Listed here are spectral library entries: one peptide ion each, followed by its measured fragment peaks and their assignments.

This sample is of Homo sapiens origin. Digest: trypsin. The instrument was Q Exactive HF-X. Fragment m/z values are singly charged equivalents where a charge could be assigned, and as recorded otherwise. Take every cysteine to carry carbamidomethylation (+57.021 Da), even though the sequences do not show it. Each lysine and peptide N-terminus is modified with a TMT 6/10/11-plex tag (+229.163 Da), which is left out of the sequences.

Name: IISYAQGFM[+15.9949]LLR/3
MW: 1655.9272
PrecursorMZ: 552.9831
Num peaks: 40
101.07 18 imm Q
110.07 26
116.07 17
120.08 25 imm F
136.08 92 imm Y
158.09 5 y1-NH3
159.09 6
175.12 31 y1
177.10 9
213.32 11
213.33 9
230.17 33 whole tag
271.18 7 y2-NH3
288.13 7
288.20 11 y2
315.26 16 a1
343.25 41 b1
376.27 9
399.73 5
401.29 15 y3
426.74 5
428.29 15
431.73 5
456.34 36 b2
484.32 16 y4-CH4SO
515.38 6 a3
525.36 42 b3-H2O
543.37 100 b3
548.32 10 y4
631.39 17 y5-CH4SO
678.44 21 a4
688.41 83 y6-CH4SO
695.39 6 y5
706.43 48 b4
752.41 19 y6
777.47 21 b5
799.44 27
816.47 23 y7-CH4SO
887.51 7 y8-CH4SO
1105.66 18
P(correct): 99%

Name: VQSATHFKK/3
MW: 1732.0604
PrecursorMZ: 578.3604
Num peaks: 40
110.07 5 imm H
153.07 2
217.06 2
230.17 18 whole tag
235.07 2
301.24 2 a1
329.24 4 b1
358.23 2
376.28 9 y1
457.30 2 b2
505.30 3
536.30 3
582.34 2
592.33 4
597.32 2
615.37 2 b4
651.37 2
661.35 5
679.36 9
716.41 2 b5
750.44 2
778.43 3
798.40 3
847.45 2
853.47 2 b6
880.60 4 y3
1017.66 4 y4
1118.71 2 y5
1276.78 2 y7
1375.81 2
1387.81 2 y8-NH3
1404.84 3 y8
1416.82 2
1418.81 3
1424.83 2
1503.91 3
1557.92 3
1575.94 29
1578.95 11
1733.06 100 precursor
P(correct): 99%

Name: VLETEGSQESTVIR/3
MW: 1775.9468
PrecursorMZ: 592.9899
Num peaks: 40
101.07 4 imm Q
102.05 11 imm E
110.07 12
120.08 5
159.09 3
175.12 11 y1
213.31 5
230.17 46 whole tag
329.24 9 b1
343.25 4
344.21 4
376.28 17
442.32 9 b2
488.32 4 y4
560.29 14
571.36 16 b3
575.35 14 y5
654.40 9 b4-H2O
659.36 7
672.41 8 b4
704.39 10 y6
733.53 3
758.43 4
801.45 4 b5
815.42 4 y7-NH3
832.45 4 y7
845.46 3
858.48 4 b6
947.66 5
1018.70 8
1118.77 6
1185.36 3
1217.84 8
1465.88 10
1547.95 6
1604.98 5
1621.00 70
1733.10 4
1760.10 5
1777.12 100
P(correct): 99%